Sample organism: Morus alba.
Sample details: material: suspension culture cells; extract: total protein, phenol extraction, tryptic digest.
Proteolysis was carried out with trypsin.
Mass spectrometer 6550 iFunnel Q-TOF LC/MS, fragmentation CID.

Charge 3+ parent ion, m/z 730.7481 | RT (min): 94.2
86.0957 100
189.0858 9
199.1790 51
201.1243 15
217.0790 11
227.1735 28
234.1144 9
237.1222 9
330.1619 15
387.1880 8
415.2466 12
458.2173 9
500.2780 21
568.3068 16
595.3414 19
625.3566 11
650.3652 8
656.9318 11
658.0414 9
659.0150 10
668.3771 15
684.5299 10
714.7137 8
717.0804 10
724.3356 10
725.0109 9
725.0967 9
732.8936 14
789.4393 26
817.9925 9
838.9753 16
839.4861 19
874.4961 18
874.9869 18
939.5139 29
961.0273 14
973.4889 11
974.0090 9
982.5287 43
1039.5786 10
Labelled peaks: none
Possible sequences: no confident match